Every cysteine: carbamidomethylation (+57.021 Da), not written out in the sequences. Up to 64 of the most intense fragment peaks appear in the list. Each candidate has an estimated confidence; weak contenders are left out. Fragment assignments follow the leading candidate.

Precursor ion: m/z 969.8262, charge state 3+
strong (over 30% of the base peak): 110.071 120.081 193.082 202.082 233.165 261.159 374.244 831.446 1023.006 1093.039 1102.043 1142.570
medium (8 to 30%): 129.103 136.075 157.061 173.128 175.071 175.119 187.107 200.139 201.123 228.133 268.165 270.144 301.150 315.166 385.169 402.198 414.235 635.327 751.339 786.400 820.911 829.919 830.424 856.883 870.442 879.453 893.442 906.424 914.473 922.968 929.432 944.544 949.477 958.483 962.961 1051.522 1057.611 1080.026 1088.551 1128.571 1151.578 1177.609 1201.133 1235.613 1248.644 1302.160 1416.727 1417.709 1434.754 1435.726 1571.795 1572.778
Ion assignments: 193.082 (y2+) | 1572.778 (y16+) | 830.424 (y17++) | 261.159 (b2+) | 374.244 (b3+) | 1177.609 (b10+) | 1248.644 (b11+) | 1434.754 (b13+) | 1571.795 (b14+) | 786.400 (b14++) | 829.919 (b15++) | 879.453 (b16++) | 922.968 (b17++) | 958.483 (b18++) | 1023.006 (b19++) | 1051.522 (b20++) | 1102.043 (b21++) | 1151.578 (b22++) | 175.071 (y2-H2O+) | 402.198 (y4-H2O+) | 1416.727 (b13-H2O+) | 820.911 (b15-H2O++) | 870.442 (b16-H2O++) | 949.477 (b18-H2O++) | 1093.039 (b21-H2O++) | 1142.570 (b22-H2O++) | 1235.613 (b24-H2O++) | 233.165 (a2+) | 173.128 (TV-CO internal) | 187.107 (VS internal) | 200.139 (NL-CO internal) | 201.123 (TV internal) | 202.082 (SN internal) | 228.133 (NL internal) | 301.150 (VSN internal) | 315.166 (SNL internal) | 414.235 (VSNL internal) | 110.071 (imm. H) | 120.081 (imm. F)
ID: FIIVSAFDHFASVHSVSAEGTVVSNLSS [firm, 99%]
Elemental formula: C131H199N33O42 | Mass error: +4.0 ppm | Share of listed intensity explained: 75% | Bonds covered: 16 of 27 | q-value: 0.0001 | Source protein: Intraflagellar transport protein 25 homolog (IFT25, Q9Y547)

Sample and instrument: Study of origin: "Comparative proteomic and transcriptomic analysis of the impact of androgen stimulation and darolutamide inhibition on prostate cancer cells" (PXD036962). Source organism: Homo sapiens. Sample details: strain: VCaP; material: prostate cancer cell line. Digest: trypsin. Setup: Q Exactive Plus, HCD.